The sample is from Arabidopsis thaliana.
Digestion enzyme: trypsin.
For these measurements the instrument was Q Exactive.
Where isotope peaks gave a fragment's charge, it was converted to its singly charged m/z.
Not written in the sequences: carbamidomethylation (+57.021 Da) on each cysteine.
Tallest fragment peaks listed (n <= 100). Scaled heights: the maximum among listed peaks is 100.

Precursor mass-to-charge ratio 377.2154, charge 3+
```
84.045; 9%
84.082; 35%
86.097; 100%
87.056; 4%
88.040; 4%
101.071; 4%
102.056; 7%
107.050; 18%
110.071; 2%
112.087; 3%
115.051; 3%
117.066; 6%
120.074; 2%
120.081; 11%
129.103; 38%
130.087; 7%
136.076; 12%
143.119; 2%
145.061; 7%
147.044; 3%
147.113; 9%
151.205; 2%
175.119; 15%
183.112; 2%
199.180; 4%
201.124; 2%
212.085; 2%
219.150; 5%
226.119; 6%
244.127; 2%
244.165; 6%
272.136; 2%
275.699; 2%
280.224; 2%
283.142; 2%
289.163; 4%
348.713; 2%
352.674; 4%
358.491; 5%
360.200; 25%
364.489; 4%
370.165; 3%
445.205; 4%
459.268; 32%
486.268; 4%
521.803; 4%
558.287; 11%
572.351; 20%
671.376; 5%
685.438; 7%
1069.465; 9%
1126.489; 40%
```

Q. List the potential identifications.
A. SGGDKILVANR
Confidence: high, 99%

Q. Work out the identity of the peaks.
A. 175.119 y1, 289.163 y2, 360.200 y3, 459.268 y4, 572.351 y5, 685.438 y6, 521.803 y10²⁺, 145.061 b2, 445.205 b5, 558.287 b6, 671.376 b7, 272.136 y2-NH3, 117.066 a2, 115.051 GG internal, 244.127 DK internal, 84.082 K-NH3 immonium, 86.097 L/I immonium, 87.056 N immonium, 88.040 D immonium, 112.087 R-NH3 immonium

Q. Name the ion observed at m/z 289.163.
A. Ion: y2. m/z: 289.163. Corresponds to the last 2 residues (NR), charge 1+.

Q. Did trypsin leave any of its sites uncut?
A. 1 found, after K5.